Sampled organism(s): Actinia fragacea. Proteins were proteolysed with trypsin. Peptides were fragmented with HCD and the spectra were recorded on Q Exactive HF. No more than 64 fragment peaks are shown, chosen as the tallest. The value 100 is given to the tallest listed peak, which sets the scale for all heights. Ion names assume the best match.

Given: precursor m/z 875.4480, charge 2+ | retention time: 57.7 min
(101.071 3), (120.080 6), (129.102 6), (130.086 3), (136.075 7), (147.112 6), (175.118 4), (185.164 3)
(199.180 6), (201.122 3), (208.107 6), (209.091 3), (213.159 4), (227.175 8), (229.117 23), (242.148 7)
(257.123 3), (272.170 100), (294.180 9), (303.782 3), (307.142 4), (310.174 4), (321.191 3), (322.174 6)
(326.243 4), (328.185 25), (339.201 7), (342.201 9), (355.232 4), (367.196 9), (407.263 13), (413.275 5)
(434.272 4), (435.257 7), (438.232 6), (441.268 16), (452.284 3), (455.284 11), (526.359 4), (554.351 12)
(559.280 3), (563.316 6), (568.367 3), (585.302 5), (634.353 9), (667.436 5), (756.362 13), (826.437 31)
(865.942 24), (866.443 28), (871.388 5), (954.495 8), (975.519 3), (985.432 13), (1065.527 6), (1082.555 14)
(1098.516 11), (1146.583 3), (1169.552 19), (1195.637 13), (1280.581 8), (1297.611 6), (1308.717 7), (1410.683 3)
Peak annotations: Q immonium = 101.071, F immonium = 120.080, y1-H2O = 129.102, y1-NH3 = 130.086, Y immonium = 136.075, y1 = 147.112, b2-H2O = 209.091, y2 = 310.174, b3-H2O = 322.174, int. LLQ = 355.232, y3 = 367.196, b4-H2O = 435.257, y4 = 438.232, int. PLLQ = 452.284, b5-H2O = 563.316, y5 = 585.302, b6-H2O = 634.353, y7 = 756.362, y8 = 871.388, y9 = 985.432, y10 = 1098.516, y11 = 1169.552, y12-NH3 = 1280.581, y12 = 1297.611, y13 = 1410.683
Suggested sequence: EPLLQAINDGNFAGYK
ID confidence: very likely, 90%
Mods: none
Formula: C79H120N20O25
Error: +4.6 ppm
Share of listed intensity explained: 28%
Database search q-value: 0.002
Observed mass: 1748.881 Da
Residues the ladder does not order: E1-L3, G10-N11